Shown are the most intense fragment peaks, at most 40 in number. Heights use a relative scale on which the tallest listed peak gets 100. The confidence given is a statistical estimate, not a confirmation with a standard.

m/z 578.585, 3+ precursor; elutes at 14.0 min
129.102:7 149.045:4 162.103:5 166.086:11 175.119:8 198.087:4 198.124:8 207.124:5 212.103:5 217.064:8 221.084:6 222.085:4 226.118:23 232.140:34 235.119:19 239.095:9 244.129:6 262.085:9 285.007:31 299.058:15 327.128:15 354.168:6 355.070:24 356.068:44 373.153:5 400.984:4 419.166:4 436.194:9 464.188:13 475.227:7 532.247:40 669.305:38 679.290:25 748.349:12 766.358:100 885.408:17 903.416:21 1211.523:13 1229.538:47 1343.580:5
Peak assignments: y1+ at 175.119 | y2+ at 232.140 | y5+ at 475.227 | y6+ at 532.247 | y7+ at 669.305 | y8+ at 766.358 | y9+ at 903.416 | y12+ at 1229.538 | y13+ at 1343.580 | b3+ at 244.129 | y8-H2O+ at 748.349 | y9-H2O+ at 885.408 | y12-H2O+ at 1211.523 | b3-H2O+ at 226.118 | b4-H2O+ at 373.153 | internal-HP-CO at 207.124 | internal-NP at 212.103 | internal-HP at 235.119 | internal-M(ox)N at 262.085 | internal-PND at 327.128 | internal-PNDH at 464.188
Proposed peptides:
#1 GSVM(ox)NPNDHPHGGGEGR	0.99
Formula: C68H104N26O26S
Monoisotopic mass: 1732.7336 Da
Protein match: Large ribosomal subunit protein uL2 (rplB, A0A0B6AN09)
Taxon: Priestia megaterium
Precursor neutral mass: 1732.733 Da
Stretches of unproven order: G1-V3, P6-D8, G13-E15

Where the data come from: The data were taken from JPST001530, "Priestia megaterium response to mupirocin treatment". Taxonomy: Priestia megaterium NBRC 15308 = ATCC 14581. Experimental condition: strain: NBRC 15308 (ATCC 14581). Digestion protease: trypsin. The mass spectrometer was Q Exactive.